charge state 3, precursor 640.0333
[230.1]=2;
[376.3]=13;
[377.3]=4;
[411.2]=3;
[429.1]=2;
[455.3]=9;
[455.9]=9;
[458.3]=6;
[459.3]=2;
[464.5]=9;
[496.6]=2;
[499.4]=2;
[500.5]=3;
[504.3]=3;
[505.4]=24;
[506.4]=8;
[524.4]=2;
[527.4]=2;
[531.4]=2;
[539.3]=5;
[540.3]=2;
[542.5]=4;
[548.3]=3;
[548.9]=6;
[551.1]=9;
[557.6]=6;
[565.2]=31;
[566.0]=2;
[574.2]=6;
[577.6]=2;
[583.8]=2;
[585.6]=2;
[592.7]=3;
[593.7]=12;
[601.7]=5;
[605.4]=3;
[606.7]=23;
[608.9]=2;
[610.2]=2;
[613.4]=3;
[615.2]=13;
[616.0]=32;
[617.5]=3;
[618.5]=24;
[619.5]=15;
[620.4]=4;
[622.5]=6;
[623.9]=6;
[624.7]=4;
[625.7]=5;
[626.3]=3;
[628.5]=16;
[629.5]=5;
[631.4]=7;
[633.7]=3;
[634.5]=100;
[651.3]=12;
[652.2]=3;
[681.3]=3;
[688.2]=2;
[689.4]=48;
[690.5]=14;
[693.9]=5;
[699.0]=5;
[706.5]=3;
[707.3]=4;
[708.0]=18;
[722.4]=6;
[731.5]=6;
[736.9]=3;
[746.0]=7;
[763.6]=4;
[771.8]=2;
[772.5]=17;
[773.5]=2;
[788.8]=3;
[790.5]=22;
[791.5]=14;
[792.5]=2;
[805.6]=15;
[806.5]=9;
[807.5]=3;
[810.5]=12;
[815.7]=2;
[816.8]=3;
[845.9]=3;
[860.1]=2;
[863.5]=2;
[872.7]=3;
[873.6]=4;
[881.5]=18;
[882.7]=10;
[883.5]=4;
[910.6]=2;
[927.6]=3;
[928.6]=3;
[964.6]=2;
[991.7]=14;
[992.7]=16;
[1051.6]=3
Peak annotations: 376.3 y1 | 505.4 y2 | 618.5 y3 | 689.4 y4 | 790.5 y5 | 927.6 y6 | 464.5 y6(2+) | 458.3 b2 | 605.4 b3 | 706.5 b4 | 805.6 b5 | 991.7 b6 | 565.2 b7(2+) | 615.2 b8(2+) | 651.3 b9(2+) | 634.5 p-H2O(3+) | 377.3 y1 M+1 | 459.3 b2 M+1 | 506.4 y2 M+1 | 690.5 y4 M+1 | 806.5 b5 M+1
Potential peptides:
- [TMT6plex]-LDFTVWHTAIEK[TMT6plex]	almost certain
PTMs: a TMT 6/10/11-plex tag on the N-terminus and a TMT 6/10/11-plex tag on K12 | Monoisotopic mass: 1917.0766 Da | Explained intensity: 45% | Backbone bonds with an ion: 10 of 11 | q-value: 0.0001 | Protein match: Arf-GAP with Rho-GAP domain, ANK repeat and PH domain-containing protein 2 (ARAP2, Q8WZ64) | Residues: 1098-1109 | Protein's organism: Homo sapiens | Measured neutral mass: 1917.078 Da | Stretches of unproven order: L1-D2

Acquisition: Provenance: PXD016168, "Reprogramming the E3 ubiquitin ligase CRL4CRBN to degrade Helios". In terms of species, the sample is from Homo sapiens. Conditions of this sample: run type: fraction series; strain: Jurkat; material: cells; health: T-cell acute lymphoblastic leukemia cell line; time: 4 hours; tmt channels: vehicle (DMSO) x3, ALV1 1 µM, ALV2 1 µM; fraction: 10. Digestion: trypsin. For these measurements the instrument was Orbitrap Fusion Lumos and fragmentation was done by CID. Expect fragment mass errors of up to 0.5 m/z.